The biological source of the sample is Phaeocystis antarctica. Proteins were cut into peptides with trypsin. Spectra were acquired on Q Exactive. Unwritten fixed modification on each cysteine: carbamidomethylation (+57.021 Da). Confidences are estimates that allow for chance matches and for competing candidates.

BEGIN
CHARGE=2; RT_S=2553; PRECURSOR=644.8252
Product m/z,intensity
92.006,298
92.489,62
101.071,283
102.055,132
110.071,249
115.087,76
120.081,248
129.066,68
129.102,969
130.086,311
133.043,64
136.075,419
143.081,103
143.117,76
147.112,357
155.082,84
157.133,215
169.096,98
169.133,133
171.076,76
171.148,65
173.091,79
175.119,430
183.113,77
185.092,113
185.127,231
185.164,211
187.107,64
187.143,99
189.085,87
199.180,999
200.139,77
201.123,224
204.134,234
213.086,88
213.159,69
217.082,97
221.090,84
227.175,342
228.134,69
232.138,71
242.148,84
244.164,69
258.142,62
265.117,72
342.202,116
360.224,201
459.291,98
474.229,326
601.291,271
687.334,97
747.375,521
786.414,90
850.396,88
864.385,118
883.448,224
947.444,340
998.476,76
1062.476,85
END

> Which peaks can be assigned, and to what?
y1 +K: 147.11
y2 +G: 204.13
y4 +GV: 360.22
y5 +V: 459.29
y8 +DEM[+15.9949]: 850.40
y9 +P: 947.44
y9^2: 474.23
y10 +D: 1062.48
b2 +LL: 227.18
b3 +D: 342.20
y1-H2O: 129.10
y1-NH3: 130.09
y2-NH3: 187.11
y9-CH4SO: 883.45
y10-CH4SO: 998.48
a2: 199.18
E immonium: 102.06

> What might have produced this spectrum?
LLDPDEM[+15.9949]VGVGK (almost certain)

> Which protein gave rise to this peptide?
Calponin-homology (CH) domain-containing protein (PANT1444_LOCUS19123, A0A7S0I0Z6), residues 16 to 27.

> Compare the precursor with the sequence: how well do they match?
The deviation from the calculated m/z of 644.8263 is -1.7 ppm.

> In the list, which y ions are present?
y1, y2, y4, y5, y8, y9 and y10.